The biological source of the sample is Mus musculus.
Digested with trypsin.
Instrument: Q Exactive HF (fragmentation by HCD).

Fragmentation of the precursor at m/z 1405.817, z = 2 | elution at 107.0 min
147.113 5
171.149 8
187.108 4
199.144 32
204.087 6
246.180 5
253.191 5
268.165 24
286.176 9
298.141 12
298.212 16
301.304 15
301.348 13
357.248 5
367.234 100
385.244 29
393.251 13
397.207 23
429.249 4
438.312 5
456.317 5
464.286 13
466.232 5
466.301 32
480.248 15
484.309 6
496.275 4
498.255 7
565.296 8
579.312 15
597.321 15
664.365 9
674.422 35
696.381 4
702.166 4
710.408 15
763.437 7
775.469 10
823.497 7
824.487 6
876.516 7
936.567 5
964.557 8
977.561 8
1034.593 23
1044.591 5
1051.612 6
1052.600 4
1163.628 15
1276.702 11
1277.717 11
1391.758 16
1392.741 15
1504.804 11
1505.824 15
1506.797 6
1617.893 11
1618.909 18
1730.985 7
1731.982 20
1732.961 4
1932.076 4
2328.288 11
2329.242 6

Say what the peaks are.
y1 +K (147.113); y2 +V (246.180); y3 +F (393.251); y4 +A (464.286); y6 +PI (674.422); y7 +T (775.469); y8 +T (876.516); y9 +T (977.561); y10 +G (1034.593); y11 +E (1163.628); y12 +I (1276.702); y13 +D (1391.758); y13++ (696.381); y14 +L (1504.804); y15 +L (1617.893); y16 +I (1730.985); b2 +VV (199.144); b3 +V (298.212); b4 +S (385.244); b5 +V (484.309); b4-H2O (367.234); b5-H2O (466.301); b8-H2O (763.437); a2 (171.149); a4 (357.248); a5 (456.317); int. VS (187.108); int. VPA (268.165); int. VVS (286.176); int. PAE (298.141); int. VPAE (397.207); int. PIAF (429.249); int. PAEVT (498.255); int. PAEVTV (597.321); y15 M+1 (1618.909)

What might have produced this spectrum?
VVVSVPAEVTVILLDIEGTTTPIAFVK
Conf.: 0.99
Close rivals: none

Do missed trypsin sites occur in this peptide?
No site was missed.

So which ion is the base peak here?
You are looking at b4-H2O at m/z 367.234, which corresponds to the first 4 residues (VVVS), charge 1+ after loss of water.